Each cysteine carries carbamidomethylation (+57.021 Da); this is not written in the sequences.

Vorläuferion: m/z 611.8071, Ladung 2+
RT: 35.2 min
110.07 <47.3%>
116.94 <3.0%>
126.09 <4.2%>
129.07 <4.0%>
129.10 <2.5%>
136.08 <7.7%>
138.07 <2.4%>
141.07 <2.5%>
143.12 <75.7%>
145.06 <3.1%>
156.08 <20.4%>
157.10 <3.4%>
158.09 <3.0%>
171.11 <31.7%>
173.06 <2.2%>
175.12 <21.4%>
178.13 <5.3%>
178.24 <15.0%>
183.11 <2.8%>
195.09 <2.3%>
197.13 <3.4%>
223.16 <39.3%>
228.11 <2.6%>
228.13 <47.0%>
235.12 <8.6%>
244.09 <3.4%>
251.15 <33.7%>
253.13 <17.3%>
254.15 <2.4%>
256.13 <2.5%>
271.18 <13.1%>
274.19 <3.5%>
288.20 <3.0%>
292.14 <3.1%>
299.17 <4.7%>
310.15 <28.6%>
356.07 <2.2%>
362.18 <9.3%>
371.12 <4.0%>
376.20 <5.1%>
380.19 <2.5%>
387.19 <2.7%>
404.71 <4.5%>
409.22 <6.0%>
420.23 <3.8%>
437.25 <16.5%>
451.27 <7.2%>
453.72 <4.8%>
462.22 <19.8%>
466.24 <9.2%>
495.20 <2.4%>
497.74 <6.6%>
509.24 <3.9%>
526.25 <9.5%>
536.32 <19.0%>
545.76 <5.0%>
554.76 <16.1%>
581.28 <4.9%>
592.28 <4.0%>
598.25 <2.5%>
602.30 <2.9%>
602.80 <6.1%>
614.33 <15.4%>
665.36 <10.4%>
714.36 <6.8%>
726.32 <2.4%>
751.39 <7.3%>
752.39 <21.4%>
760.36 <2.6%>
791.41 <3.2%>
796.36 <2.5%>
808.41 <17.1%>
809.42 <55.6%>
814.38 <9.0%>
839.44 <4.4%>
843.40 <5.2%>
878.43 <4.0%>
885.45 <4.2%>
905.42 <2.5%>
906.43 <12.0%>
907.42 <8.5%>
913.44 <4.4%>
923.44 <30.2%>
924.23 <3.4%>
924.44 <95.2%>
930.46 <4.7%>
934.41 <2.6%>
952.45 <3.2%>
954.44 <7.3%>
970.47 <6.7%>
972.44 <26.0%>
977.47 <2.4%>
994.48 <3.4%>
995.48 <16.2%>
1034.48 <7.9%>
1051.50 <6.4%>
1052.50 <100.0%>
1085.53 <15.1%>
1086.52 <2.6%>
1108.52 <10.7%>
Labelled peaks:
175.12: y1+ +R
274.19: y2+ +V
437.25: y3+ +Y
536.32: y4+ +V
665.36: y5+ +E
752.39: y6+ +S
809.42: y7+ +G
924.44: y8+ +N[Deamidated]
995.48: y9+ +A
1052.50: y10+ +G
171.11: b2+ +AV
228.13: b3+ +G
299.17: b4+ +A
158.09: y1-NH3+
420.23: y3-NH3+
791.41: y7-H2O+
906.43: y8-H2O+
907.42: y8-NH3+
453.72: y8-H2O++
977.47: y9-H2O+
1034.48: y10-H2O+
143.12: a2+
271.18: a4+
602.80: p-H2O++
129.07: int. GA
129.10: int. VG-CO
145.06: int. GS
157.10: int. VG
173.06: int. N[Deamidated]G
244.09: int. GAN[Deamidated]
136.08: immonium Y
Sequences that fit:
1. AVGAN[Deamidated]GSEVYVR (confidence 99%)
Formula: C52H83N15O19
Precursor mass error: +0.6 ppm
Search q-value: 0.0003
Measured neutral mass: 1221.600 Da

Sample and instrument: Source organism: Moorella thermoacetica ATCC 39073. Sample conditions: strain: ATCC 39073. The digestion used trypsin. Acquired on Orbitrap Fusion Lumos with HCD.